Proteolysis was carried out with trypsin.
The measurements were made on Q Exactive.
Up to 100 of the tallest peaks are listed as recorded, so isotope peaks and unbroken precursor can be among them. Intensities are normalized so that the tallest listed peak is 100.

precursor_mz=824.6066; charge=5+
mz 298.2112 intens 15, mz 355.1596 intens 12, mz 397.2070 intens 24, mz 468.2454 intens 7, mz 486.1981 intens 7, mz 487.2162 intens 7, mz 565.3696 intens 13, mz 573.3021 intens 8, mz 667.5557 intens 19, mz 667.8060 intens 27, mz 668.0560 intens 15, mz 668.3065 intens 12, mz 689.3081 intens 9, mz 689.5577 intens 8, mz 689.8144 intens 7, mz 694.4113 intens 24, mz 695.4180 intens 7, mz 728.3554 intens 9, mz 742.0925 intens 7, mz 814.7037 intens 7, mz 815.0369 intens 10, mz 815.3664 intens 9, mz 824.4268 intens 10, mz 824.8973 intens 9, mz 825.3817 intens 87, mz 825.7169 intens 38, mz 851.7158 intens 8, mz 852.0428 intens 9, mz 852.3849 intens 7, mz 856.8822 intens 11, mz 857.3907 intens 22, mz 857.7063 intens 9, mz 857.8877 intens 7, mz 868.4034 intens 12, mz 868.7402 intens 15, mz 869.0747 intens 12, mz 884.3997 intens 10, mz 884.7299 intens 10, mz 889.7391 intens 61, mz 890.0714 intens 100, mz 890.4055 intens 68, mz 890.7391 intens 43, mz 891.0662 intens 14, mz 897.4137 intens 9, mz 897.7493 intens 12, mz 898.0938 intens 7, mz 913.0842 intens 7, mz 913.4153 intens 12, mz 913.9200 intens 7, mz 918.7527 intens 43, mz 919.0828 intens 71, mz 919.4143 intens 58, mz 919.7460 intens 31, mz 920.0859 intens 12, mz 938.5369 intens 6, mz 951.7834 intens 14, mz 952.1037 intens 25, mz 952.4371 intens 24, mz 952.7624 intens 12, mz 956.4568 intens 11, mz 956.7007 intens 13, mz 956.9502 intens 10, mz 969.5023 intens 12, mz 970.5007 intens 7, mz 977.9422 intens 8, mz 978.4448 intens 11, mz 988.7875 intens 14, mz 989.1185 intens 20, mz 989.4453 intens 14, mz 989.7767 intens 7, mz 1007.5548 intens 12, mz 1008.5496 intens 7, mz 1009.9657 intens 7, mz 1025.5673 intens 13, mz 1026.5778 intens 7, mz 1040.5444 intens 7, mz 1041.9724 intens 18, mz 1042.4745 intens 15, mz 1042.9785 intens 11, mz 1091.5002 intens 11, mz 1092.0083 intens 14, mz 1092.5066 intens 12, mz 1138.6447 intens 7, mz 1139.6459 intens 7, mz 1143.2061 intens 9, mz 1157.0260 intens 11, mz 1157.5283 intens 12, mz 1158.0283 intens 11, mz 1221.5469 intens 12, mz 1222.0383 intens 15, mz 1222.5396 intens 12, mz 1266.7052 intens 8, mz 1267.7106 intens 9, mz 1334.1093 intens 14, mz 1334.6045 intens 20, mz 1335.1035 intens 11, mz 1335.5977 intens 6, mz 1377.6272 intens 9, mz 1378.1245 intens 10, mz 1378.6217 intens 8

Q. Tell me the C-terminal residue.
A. R = arginine.

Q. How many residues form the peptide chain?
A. Its length is 35 residues.

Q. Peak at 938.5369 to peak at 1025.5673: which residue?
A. The observed gap, 87.0304, agrees with the residue mass of serine (S), 87.0320.

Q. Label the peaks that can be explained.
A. 298.2112 is b3 | 355.1596 is internal PQE | 397.2070 is internal PGIE | 486.1981 is internal PQEM | 487.2162 is y7^2+ | 565.3696 is b6 | 573.3021 is internal PFSLQ | 694.4113 is b7 | 695.4180 is b7 M+1 | 814.7037 is y19^3+ | 815.0369 is y19^3+ M+1 | 815.3664 is y19^3+ M+2 | 856.8822 is y13^2+ | 857.3907 is y20^3+ | 889.7391 is y21^3+ | 890.0714 is y21^3+ M+1 | 890.4055 is y21^3+ M+2 | 890.7391 is y21^3+ M+3 | 913.4153 is y14^2+ | 913.9200 is y14^2+ M+1 | 918.7527 is y22^3+ | 919.0828 is y22^3+ M+1 | 919.4143 is y22^3+ M+2 | 919.7460 is y22^3+ M+3 | 938.5369 is b9 | 951.7834 is y23^3+ | 977.9422 is y15^2+ | 978.4448 is y15^2+ M+1 | 1007.5548 is b10-H2O | 1008.5496 is b10-H2O M+1 | 1025.5673 is b10 | 1026.5778 is b10 M+1 | 1041.9724 is y16^2+ | 1042.4745 is y16^2+ M+1 | 1042.9785 is y16^2+ M+2 | 1091.5002 is y17^2+ | 1092.0083 is y17^2+ M+1 | 1092.5066 is y17^2+ M+2 | 1138.6447 is b11 | 1139.6459 is b11 M+1 | 1157.0260 is y18^2+ | 1157.5283 is y18^2+ M+1 | 1158.0283 is y18^2+ M+2 | 1221.5469 is y19^2+ | 1222.0383 is y19^2+ M+1 | 1222.5396 is y19^2+ M+2 | 1266.7052 is b12 | 1267.7106 is b12 M+1 | 1334.1093 is y21^2+ | 1334.6045 is y21^2+ M+1 | 1335.1035 is y21^2+ M+2 | 1335.5977 is y21^2+ M+3 | 1377.6272 is y22^2+ | 1378.1245 is y22^2+ M+1 | 1378.6217 is y22^2+ M+2

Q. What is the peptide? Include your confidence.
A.
- ILAPGIEPFSLQVSPQEMVQEIHQVLM(ox)DREDTC(cam)HR - 98%

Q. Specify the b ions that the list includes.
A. b3, b6, b7, b9, b10, b11 and b12.

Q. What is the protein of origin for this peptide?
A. Clustered mitochondria protein homolog (CLUH, O75153, Homo sapiens), residues 52 to 86 (other genes whose proteins hold it: 1).